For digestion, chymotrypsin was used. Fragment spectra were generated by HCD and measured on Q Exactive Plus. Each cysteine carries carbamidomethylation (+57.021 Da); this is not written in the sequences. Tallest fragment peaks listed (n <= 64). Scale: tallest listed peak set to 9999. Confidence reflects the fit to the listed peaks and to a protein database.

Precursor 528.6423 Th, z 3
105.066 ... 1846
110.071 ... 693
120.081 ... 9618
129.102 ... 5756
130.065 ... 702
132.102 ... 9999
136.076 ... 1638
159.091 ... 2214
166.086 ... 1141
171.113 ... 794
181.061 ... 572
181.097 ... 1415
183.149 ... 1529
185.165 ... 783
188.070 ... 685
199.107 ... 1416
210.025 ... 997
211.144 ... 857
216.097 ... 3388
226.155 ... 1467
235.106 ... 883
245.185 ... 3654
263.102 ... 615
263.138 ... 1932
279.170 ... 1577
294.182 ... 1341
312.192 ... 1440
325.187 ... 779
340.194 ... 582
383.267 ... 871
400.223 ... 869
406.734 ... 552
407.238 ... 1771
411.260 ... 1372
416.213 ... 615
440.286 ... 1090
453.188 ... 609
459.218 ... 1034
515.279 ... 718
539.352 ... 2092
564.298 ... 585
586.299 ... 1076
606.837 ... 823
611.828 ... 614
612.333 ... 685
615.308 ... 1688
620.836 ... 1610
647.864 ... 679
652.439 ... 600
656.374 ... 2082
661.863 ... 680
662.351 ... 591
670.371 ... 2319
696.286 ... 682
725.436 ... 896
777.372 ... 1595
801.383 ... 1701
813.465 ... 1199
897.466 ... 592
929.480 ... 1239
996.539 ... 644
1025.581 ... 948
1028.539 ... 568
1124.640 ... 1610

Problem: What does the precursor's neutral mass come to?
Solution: Take the m/z, subtract 1.00728, multiply what remains by 3, and you get 1582.905 Da.

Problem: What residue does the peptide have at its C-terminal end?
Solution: L/I (leucine or isoleucine).

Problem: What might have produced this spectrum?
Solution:
  SQKDGVWKPTLVIL (firm, 99%)

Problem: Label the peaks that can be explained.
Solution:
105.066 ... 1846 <?>
110.071 ... 693 <?>
120.081 ... 9618 <?>
129.102 ... 5756 <?>
130.065 ... 702 <?>
132.102 ... 9999 <y1>
136.076 ... 1638 <?>
159.091 ... 2214 <imm W>
166.086 ... 1141 <?>
171.113 ... 794 <?>
181.061 ... 572 <?>
181.097 ... 1415 <?>
183.149 ... 1529 <?>
185.165 ... 783 <?>
188.070 ... 685 <?>
199.107 ... 1416 <?>
210.025 ... 997 <?>
211.144 ... 857 <?>
216.097 ... 3388 <b2>
226.155 ... 1467 <?>
235.106 ... 883 <?>
245.185 ... 3654 <y2>
263.102 ... 615 <?>
263.138 ... 1932 <?>
279.170 ... 1577 <?>
294.182 ... 1341 <int PTL-H2O>
312.192 ... 1440 <int PTL>
325.187 ... 779 <?>
340.194 ... 582 <?>
383.267 ... 871 <y7-H2O++>
400.223 ... 869 <?>
406.734 ... 552 <?>
407.238 ... 1771 <?>
411.260 ... 1372 <int PTLV>
416.213 ... 615 <?>
440.286 ... 1090 <int KPTL>
453.188 ... 609 <?>
459.218 ... 1034 <b4>
515.279 ... 718 <?>
539.352 ... 2092 <?>
564.298 ... 585 <b10++>
586.299 ... 1076 <?>
606.837 ... 823 <?>
611.828 ... 614 <b11-H2O++>
612.333 ... 685 <b11-H2O++ M+1>
615.308 ... 1688 <b6>
620.836 ... 1610 <b11++>
647.864 ... 679 <?>
652.439 ... 600 <?>
656.374 ... 2082 <?>
661.863 ... 680 <b12-NH3++>
662.351 ... 591 <?>
670.371 ... 2319 <b12++>
696.286 ... 682 <?>
725.436 ... 896 <?>
777.372 ... 1595 <?>
801.383 ... 1701 <b7>
813.465 ... 1199 <?>
897.466 ... 592 <?>
929.480 ... 1239 <b8>
996.539 ... 644 <?>
1025.581 ... 948 <?>
1028.539 ... 568 <?>
1124.640 ... 1610 <?>

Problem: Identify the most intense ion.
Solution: For m/z 132.102, the assignment is y1: the last residue (L), charge 1+.

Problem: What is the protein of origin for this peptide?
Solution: Actin-related protein 2/3 complex subunit 1A (ARPC1A, Q92747), residues 80 to 93.